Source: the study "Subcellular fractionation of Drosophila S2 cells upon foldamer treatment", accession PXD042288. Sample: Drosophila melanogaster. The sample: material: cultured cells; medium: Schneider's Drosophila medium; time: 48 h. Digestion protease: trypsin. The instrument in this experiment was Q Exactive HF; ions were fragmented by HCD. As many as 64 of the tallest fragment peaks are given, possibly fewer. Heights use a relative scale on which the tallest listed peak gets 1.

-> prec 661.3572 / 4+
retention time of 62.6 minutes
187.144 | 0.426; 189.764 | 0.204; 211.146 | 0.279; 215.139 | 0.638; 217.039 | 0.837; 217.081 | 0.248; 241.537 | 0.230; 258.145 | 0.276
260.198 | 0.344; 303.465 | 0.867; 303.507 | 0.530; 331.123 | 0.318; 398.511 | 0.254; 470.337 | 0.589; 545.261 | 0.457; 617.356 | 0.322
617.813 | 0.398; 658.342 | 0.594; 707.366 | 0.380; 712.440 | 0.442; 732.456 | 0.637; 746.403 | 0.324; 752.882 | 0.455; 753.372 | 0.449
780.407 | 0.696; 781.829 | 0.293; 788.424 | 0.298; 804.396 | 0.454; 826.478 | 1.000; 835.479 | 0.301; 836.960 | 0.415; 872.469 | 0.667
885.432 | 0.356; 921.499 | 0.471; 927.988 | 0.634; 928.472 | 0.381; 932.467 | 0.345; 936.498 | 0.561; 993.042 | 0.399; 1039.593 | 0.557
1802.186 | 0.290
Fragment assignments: y7 826.478, y14++ 780.407, y16++ 872.469, b2 215.139, y17-NH3++ 927.988, b6 658.342, y4 470.337, y17++ 936.498, y9 1039.593, b5 545.261, y6 712.440, y3++ 187.144, y15++ 836.960, y18++ 993.042, y2 260.198, SEN internal 331.123, PL internal 211.146, SE internal 217.081
Match: ITSENIIQAIEVNGVNVNNQPLIK plus a sodium ion in place of a proton (+21.982 Da), site not determined (0.90)
From protein: Exportin-1 (emb, Q9TVM2)
Residues: 715-738
Organism: Drosophila melanogaster